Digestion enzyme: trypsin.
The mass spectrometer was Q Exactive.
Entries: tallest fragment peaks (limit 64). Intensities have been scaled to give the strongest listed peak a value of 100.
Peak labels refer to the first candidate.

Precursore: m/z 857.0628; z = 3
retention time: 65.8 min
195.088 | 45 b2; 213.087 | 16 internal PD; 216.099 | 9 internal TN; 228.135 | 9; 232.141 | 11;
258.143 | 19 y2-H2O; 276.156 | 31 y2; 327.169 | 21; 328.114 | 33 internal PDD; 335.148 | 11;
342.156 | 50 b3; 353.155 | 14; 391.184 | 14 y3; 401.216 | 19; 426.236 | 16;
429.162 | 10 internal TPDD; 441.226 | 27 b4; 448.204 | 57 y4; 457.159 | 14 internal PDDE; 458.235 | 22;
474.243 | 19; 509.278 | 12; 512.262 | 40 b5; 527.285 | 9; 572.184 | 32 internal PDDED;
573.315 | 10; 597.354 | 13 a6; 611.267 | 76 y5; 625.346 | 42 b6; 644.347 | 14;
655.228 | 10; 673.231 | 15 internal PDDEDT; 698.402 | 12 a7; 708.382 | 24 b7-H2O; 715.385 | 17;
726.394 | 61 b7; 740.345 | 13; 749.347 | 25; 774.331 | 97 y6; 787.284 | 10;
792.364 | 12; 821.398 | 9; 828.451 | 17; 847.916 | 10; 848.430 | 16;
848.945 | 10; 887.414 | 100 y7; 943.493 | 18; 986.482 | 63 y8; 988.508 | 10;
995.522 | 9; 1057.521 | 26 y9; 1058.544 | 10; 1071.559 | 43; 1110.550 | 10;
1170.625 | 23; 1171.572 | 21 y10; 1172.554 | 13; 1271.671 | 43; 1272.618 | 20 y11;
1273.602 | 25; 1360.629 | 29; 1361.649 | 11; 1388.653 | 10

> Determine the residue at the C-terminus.
Lysine (K)

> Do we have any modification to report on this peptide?
No.

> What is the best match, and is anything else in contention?
GHFVALTPDDEDTNAVLYYGDEK
Reliability: 99%
Lower-ranked matches: none in contention
Likely also present: SGVTVTVQDIAAVGGGGAR, 2+, precursor 857.96. Ions: y6 474.24, y7 573.32, y8 644.35, y9 715.39, y11 943.49, y12 1071.56, y13 1170.63, y14 1271.67